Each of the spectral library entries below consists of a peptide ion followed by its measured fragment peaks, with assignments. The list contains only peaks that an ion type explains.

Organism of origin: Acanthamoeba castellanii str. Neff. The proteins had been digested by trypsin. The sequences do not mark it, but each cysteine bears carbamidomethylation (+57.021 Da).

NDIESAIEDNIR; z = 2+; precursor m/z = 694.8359
(1274.620 1) y11,
(1159.595 21) y10,
(1046.511 100) y9,
(1028.501 20) y9-H2O,
(917.468 89) y8,
(899.460 3) y8-H2O,
(830.436 31) y7,
(759.400 44) y6,
(646.315 33) y5,
(630.273 2) b6,
(628.305 1) y5-H2O,
(613.251 2) b6-NH3,
(612.261 3) b6-H2O,
(559.231 1) b5,
(541.225 1) b5-H2O,
(517.273 13) y4,
(472.204 6) b4,
(455.175 2) b4-NH3,
(454.193 1) b4-H2O,
(444.210 2) a4,
(402.246 15) y3,
(385.220 1) y3-NH3,
(359.119 2) int EDN,
(358.161 3) int DIE,
(343.161 37) b3,
(330.166 2) int IES,
(326.134 6) b3-NH3,
(325.150 4) b3-H2O,
(315.166 5) a3,
(312.156 1) int IES-H2O,
(288.203 2) y2,
(243.134 9) int IE,
(230.077 57) b2,
(229.118 2) int DI,
(215.139 6) int IE-CO,
(213.051 2) b2-NH3,
(212.067 3) b2-H2O,
(202.082 12) a2,
(201.123 4) int DI-CO,
(175.119 9) y1,
(158.092 1) y1-NH3,
(102.054 3) Imm-E
Reliability: secure, 99%